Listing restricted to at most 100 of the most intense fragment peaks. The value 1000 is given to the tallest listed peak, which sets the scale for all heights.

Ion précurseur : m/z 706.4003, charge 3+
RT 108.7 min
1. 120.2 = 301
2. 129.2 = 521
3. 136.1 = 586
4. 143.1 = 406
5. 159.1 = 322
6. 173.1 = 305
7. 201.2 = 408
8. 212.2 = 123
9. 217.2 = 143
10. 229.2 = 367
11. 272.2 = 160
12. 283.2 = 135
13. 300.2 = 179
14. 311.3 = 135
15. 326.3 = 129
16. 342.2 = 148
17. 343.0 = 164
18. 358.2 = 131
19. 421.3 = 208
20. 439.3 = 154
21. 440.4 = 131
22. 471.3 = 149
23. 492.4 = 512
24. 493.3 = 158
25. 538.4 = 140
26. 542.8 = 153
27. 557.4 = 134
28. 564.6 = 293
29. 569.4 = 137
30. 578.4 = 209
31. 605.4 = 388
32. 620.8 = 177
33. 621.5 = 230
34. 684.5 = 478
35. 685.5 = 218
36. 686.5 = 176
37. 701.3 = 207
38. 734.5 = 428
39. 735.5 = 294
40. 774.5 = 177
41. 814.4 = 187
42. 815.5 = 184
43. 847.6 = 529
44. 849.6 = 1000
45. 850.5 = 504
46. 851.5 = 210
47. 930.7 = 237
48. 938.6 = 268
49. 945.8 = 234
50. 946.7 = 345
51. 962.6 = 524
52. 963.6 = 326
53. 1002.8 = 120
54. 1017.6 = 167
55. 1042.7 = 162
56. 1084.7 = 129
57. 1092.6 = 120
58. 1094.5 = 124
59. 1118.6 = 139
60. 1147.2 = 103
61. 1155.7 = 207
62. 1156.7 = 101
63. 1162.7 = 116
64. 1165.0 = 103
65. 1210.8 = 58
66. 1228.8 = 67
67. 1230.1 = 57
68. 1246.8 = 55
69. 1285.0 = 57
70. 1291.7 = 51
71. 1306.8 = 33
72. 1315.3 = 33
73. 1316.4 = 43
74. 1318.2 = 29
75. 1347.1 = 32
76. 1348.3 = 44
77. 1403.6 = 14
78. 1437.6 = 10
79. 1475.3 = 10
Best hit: LDLEKKVESLLDELAFVR
How sure: almost certain
Modifications: none; Molecular formula: C96H161N23O30; Calculated mass: 2116.1780 Da; Precursor mass error: +0.5 ppm; Intensity explained: 44%; Measured neutral mass: 2116.179 Da
Fragment annotation:
- 120.2: immonium F
- 201.2: a(2)
- 229.2: b(2)
- 300.2: b(5)++
- 342.2: b(3)
- 421.3: y(3)
- 471.3: b(4)
- 492.4: y(4)
- 493.3: y(4) 13C
- 538.4: y(9)++
- 542.8: b(14)+++
- 569.4: b(10)-H2O++
- 578.4: b(10)++
- 605.4: y(5)
- 734.5: y(6)
- 849.6: y(7)
- 850.5: y(7) 13C
- 938.6: b(8)-NH3
- 962.6: y(8)
- 963.6: y(8) 13C
- 1002.8: y(17)++
- 1042.7: b(9)
- 1155.7: b(10)
- 1156.7: b(10) 13C
- 1162.7: y(10)
- 1291.7: y(11)

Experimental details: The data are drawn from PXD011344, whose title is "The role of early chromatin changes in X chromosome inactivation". Source organism: Mus musculus. Conditions of this sample: strain: TX1072 female embryonic stem cell line or derived clone; material: embryonic stem cell nuclear extract; extract: anti-FLAG immunoprecipitation, on-bead digest. Digestion enzyme: trypsin. For these measurements the instrument was Orbitrap Fusion and fragmentation was done by HCD. Fragments were measured at unit resolution, so match them within 0.5 m/z.